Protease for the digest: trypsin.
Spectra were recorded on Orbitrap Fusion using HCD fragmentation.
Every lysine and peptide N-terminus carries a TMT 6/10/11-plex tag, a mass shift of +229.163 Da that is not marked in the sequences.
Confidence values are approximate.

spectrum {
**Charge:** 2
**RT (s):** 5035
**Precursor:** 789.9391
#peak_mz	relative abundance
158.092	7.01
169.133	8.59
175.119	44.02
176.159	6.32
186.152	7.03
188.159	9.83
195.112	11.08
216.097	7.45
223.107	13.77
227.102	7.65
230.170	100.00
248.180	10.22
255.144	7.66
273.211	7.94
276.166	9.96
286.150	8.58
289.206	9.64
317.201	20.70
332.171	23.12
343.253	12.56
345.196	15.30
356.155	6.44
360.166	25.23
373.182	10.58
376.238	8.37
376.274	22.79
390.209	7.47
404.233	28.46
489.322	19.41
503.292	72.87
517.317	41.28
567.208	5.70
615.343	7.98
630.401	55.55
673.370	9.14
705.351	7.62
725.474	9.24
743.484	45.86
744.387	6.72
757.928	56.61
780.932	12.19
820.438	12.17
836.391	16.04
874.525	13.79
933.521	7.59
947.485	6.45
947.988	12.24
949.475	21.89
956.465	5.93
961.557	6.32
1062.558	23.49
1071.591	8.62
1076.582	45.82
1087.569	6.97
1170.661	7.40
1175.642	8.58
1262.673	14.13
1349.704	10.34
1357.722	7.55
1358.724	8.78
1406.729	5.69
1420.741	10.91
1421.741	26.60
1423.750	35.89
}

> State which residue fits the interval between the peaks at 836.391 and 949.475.
Gap 113.084: leucine or isoleucine (L/I), residue mass 113.084.

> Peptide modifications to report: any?
No modification to report.

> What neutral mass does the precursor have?
By the relation M = (m/z − 1.00728) × 2, M is 1577.864 Da.

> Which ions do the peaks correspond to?
m/z 175.119: y1 +R
m/z 390.209: y3 +SQ
m/z 503.292: y4 +I
m/z 705.351: y6 +SD
m/z 836.391: y7 +M
m/z 949.475: y8 +L
m/z 1062.558: y9 +L
m/z 1175.642: y10 +I
m/z 1262.673: y11 +S
m/z 317.201: b1 +S
m/z 404.233: b2 +S
m/z 517.317: b3 +I
m/z 630.401: b4 +L
m/z 743.484: b5 +L
m/z 874.525: b6 +M
m/z 961.557: b7 +S
m/z 1076.582: b8 +D
m/z 158.092: y1-NH3
m/z 286.150: y2-NH3
m/z 373.182: y3-NH3
m/z 725.474: b5-H2O
m/z 289.206: a1
m/z 376.238: a2
m/z 489.322: a3
m/z 780.932: precursor-H2O^2
m/z 216.097: internal SQ
m/z 230.170: intact tag

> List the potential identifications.
SSILLMSDISQR
Estimated confidence: high

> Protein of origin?
Klaroid protein (koi, A0A0B4KEE4), residues 734 to 745 (shared; other genes: 1).

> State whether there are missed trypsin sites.
No missed sites.